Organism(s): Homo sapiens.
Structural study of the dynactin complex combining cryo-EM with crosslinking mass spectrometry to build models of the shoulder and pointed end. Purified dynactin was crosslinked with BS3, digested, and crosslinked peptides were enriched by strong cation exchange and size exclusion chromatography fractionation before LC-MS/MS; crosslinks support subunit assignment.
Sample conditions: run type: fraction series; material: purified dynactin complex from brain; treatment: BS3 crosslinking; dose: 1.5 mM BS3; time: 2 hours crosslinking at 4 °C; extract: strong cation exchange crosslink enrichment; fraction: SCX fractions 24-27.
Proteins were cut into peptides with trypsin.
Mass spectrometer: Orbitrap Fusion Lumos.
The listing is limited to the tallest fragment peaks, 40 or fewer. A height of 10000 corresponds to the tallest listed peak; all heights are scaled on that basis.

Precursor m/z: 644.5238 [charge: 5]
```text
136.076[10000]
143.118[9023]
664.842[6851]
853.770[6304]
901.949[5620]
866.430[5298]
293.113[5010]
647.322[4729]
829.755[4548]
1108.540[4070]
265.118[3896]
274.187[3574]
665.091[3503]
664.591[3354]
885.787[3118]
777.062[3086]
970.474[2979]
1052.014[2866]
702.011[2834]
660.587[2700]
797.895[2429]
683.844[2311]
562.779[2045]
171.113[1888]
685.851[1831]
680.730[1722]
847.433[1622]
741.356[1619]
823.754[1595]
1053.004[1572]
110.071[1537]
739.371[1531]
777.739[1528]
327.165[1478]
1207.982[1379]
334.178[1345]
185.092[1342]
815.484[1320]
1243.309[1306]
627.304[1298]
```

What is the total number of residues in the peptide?
28 residues.

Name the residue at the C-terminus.
That is arginine (R).

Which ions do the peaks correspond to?
274.187 (y(2)), 562.779 (y(9)^2), 627.304 (y(10)^2), 683.844 (y(11)^2), 741.356 (y(12)^2), 797.895 (y(13)^2), 866.430 (y(14)^2), 901.949 (y(15)^2), 970.474 (y(16)^2), 647.322 (y(16)^3), 1052.014 (y(17)^2), 1108.540 (y(18)^2), 739.371 (y(18)^3), 777.062 (y(19)^3), 829.755 (y(21)^3), 885.787 (y(23)^3), 171.113 (b(2)), 334.178 (b(3)), 143.118 (a(2)), 265.118 (YE-28 internal), 293.113 (YE internal), 327.165 (TPAG internal), 110.071 (imm H), 136.076 (imm Y)

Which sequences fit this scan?
1) GIYETPAGTILYHAHLDIEAFTMDREVR | 0.99